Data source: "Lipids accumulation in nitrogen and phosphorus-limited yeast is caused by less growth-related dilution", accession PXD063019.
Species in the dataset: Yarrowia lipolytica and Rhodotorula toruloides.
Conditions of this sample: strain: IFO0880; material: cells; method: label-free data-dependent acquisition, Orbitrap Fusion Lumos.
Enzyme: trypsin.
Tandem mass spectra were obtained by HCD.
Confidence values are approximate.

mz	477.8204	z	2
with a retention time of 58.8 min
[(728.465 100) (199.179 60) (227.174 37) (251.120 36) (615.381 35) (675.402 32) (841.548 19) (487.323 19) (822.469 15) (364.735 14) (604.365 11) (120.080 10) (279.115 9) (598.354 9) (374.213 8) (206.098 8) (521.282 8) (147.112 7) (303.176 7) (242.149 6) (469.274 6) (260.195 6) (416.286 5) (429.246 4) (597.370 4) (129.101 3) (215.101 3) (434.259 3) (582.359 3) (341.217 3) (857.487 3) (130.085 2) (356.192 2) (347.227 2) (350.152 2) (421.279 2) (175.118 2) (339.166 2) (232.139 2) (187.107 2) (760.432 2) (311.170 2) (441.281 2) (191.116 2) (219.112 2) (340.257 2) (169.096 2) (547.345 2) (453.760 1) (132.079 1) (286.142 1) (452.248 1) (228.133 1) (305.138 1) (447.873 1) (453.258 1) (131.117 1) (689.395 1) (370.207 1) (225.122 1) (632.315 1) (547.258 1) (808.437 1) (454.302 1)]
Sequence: LLIQAGVIK 0.99
Modified residues: none
Chemical formula: C45H83N11O11
Share of listed intensity explained: 61%
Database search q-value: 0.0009
Neutral mass: 953.626 Da
Matched peaks: y1 +K at 147.112; y2 +I at 260.195; y4 +GV at 416.286; y5 +A at 487.323; y6 +Q at 615.381; y7 +I at 728.465; y7++ at 364.735; y8 +L at 841.548; y8++ at 421.279; b2 +LL at 227.174; b3 +I at 340.257; y1-H2O at 129.101; y1-NH3 at 130.085; y6-NH3 at 598.354; a2 at 199.179; int AGV at 228.133; int IQ at 242.149; int AGVI at 341.217; int QAGV at 356.192; int IQAG at 370.207